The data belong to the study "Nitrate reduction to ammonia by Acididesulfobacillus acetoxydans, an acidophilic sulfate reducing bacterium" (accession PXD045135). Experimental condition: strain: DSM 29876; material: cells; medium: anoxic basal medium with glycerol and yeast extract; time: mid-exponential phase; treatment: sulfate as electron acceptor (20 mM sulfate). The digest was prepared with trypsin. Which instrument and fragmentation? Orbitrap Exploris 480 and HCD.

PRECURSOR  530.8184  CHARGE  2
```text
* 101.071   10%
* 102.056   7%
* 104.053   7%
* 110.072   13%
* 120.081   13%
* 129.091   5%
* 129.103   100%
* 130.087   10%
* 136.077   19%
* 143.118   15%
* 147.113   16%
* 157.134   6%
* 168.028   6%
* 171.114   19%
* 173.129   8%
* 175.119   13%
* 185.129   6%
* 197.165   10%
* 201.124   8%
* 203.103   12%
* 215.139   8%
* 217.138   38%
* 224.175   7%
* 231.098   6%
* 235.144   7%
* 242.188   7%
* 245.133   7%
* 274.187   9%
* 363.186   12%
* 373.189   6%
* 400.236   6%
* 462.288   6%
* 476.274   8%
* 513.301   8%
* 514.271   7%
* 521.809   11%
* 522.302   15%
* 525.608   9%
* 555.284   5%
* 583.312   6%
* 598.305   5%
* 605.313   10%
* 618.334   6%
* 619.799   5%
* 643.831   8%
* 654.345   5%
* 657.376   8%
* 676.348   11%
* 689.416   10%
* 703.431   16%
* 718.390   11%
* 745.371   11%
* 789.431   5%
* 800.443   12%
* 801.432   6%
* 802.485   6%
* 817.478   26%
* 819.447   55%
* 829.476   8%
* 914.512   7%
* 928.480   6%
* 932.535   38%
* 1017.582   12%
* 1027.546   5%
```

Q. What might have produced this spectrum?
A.
#1 KLTLELSEK (99%)

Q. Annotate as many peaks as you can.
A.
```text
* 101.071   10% none
* 102.056   7% imm(E)
* 104.053   7% none
* 110.072   13% none
* 120.081   13% none
* 129.091   5% none
* 129.103   100% y1-H2O+
* 130.087   10% y1-NH3+
* 136.077   19% none
* 143.118   15% none
* 147.113   16% y1+
* 157.134   6% none
* 168.028   6% none
* 171.114   19% none
* 173.129   8% none
* 175.119   13% none
* 185.129   6% none
* 197.165   10% none
* 201.124   8% none
* 203.103   12% none
* 215.139   8% none
* 217.138   38% none
* 224.175   7% b2-H2O+
* 231.098   6% none
* 235.144   7% none
* 242.188   7% b2+
* 245.133   7% none
* 274.187   9% none
* 363.186   12% y3+
* 373.189   6% none
* 400.236   6% none
* 462.288   6% none
* 476.274   8% y4+
* 513.301   8% none
* 514.271   7% none
* 521.809   11% p-H2O++
* 522.302   15% p-NH3++
* 525.608   9% none
* 555.284   5% none
* 583.312   6% none
* 598.305   5% none
* 605.313   10% y5+
* 618.334   6% none
* 619.799   5% none
* 643.831   8% none
* 654.345   5% none
* 657.376   8% none
* 676.348   11% none
* 689.416   10% none
* 703.431   16% none
* 718.390   11% y6+
* 745.371   11% none
* 789.431   5% none
* 800.443   12% none
* 801.432   6% y7-H2O+
* 802.485   6% none
* 817.478   26% none
* 819.447   55% y7+
* 829.476   8% none
* 914.512   7% b8+
* 928.480   6% none
* 932.535   38% y8+
* 1017.582   12% none
* 1027.546   5% none
```

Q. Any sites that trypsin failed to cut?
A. 1 skipped, after K1.

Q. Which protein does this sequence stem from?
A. Chaperone protein ClpB (clpB, A0A8S0WGE1), residues 794 to 802.

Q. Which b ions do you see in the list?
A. b2 and b8.

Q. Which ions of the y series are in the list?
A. y1, y3, y4, y5, y6, y7 and y8.